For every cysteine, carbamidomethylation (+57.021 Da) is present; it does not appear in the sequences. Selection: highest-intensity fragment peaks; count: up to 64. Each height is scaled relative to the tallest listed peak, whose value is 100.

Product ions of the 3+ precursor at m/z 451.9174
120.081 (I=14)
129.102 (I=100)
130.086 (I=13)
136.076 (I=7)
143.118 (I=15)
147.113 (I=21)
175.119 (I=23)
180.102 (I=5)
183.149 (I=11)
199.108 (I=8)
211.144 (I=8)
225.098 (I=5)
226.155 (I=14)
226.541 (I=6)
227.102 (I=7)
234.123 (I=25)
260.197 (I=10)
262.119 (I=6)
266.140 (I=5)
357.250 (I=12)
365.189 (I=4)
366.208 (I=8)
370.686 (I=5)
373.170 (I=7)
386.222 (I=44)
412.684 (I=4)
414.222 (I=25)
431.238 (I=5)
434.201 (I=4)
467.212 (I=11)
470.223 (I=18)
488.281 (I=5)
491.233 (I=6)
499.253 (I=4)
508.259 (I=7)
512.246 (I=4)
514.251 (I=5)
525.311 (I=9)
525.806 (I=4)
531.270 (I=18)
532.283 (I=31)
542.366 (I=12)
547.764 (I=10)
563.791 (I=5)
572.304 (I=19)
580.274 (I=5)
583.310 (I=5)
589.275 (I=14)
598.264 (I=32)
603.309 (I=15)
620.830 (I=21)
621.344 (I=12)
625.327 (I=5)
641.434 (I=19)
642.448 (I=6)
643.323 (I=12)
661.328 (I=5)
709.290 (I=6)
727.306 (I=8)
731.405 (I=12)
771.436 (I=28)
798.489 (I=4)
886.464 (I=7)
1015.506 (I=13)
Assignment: LPKEDPERELK (99%)
Modifications: none
Formula: C59H100N16O20
Calculated monoisotopic mass: 1352.7300 Da
Precursor error: +0.3 ppm
Matched intensity: 46%
From protein: Methenyl tetrahydrofolate cyclohydrolase (Ferpe_1443, H9UDC1)
Protein positions: 95-105
Observed mass: 1352.730 Da
Stretches of unproven order: P6-E9
Annotation:
- y1-18, 129.10
- y1-17, 130.09
- y1, 147.11
- a2, 183.15
- b2, 211.14
- y2, 260.20
- KED internal, 373.17
- y6^2, 386.22
- y10^3, 414.22
- PKED internal, 470.22
- y8-18^2, 499.25
- y8^2, 508.26
- PERE internal, 512.25
- y9-17^2, 563.79
- y9^2, 572.30
- b5, 583.31
- y10^2, 620.83
- PEREL internal, 625.33
- y6, 771.44
- y7, 886.46
- y8, 1015.51

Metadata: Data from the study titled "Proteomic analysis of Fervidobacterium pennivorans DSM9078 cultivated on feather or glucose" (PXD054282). organism=Fervidobacterium pennivorans DSM 9078. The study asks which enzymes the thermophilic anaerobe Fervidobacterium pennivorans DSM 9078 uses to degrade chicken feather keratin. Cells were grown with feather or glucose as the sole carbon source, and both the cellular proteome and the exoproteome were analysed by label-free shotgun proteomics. Experimental condition: strain: DSM 9078; genome: CP003260. The proteins underwent trypsin digestion. Spectra from Orbitrap Exploris 480.